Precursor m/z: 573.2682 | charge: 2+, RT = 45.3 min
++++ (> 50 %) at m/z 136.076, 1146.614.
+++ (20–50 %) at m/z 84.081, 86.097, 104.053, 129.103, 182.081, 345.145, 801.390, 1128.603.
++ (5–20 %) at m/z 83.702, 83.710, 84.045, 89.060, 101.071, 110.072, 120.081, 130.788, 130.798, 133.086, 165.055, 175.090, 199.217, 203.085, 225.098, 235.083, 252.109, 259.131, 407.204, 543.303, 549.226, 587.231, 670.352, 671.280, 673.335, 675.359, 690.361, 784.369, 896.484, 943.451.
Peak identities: 182.081 = y1 | 345.145 = y2 | 943.451 = y7 | 203.085 = b2 | 673.335 = b6 | 801.390 = b7 | 784.369 = b7-NH3 | 175.090 = a2 | 84.045 = immonium Q-NH3 | 84.081 = immonium K-NH3 | 86.097 = immonium L/I | 101.071 = immonium Q | 104.053 = immonium M | 136.076 = immonium Y
Possible peptides: {"MADKNIQYY": "near certain"}
PTMs: none
Chemical formula: C51H76N12O16S
Calculated mass: 1144.5223 Da
Explained intensity: 50%
Bond coverage: 4 of 8
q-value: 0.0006
Organism: Homo sapiens
Precursor neutral mass: 1144.522 Da

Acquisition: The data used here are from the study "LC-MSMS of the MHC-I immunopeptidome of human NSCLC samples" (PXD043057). The sample material stems from Homo sapiens. The sample: material: lung tumor tissue; clinical group: non-small cell lung carcinoma; extract: MHC class I immunoprecipitation (W6/32), eluted peptides. Sample preparation did not include digestion with a protease. Tandem mass spectra were obtained on orbitrap.